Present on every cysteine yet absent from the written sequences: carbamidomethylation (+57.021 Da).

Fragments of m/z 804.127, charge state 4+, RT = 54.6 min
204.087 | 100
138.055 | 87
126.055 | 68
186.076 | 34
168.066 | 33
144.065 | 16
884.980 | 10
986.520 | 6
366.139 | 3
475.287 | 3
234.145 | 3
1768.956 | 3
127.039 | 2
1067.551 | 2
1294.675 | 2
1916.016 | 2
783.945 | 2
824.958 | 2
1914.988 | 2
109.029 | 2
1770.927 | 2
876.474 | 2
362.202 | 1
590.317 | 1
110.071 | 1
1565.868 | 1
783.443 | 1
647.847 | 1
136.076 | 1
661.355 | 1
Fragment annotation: 110.07 (immonium H); 138.06 (oxonium HexNAc fragment); 144.07 (oxonium HexNAc fragment); 168.07 (oxonium HexNAc-2H2O); 186.08 (oxonium HexNAc-H2O); 204.09 (oxonium HexNAc); 234.15 (y2+); 362.20 (y3+); 366.14 (oxonium HexHexNAc); 475.29 (y4+); 590.32 (y5+); 661.36 (y6+); 783.44 (Y0++); 783.95 (Y0++ isotope); 884.98 (Y1++); 986.52 (Y2++); 1067.55 (Y3++); 1565.87 (Y0+); 1768.96 (Y1+); 1914.99 (Y1+Fuc+)
Best hit: LHRLN[Glycan:HexNAc5Hex3Fuc1]ASIADLQSK
How sure: 90%
Mods: an N-glycan of composition HexNAc5Hex3Fuc1 on N5
Calculated monoisotopic mass: 3212.4818 Da
Share of listed intensity explained: 79%
Bonds covered: 5 of 13
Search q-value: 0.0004
Order taken from the database: L1-I8, S13-K14

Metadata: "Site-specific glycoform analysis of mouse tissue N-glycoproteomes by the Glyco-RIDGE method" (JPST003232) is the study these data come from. Sampled organism(s): Mus musculus. Sample conditions: material: stomach. The protease used was trypsin. Acquired on LTQ Orbitrap Velos.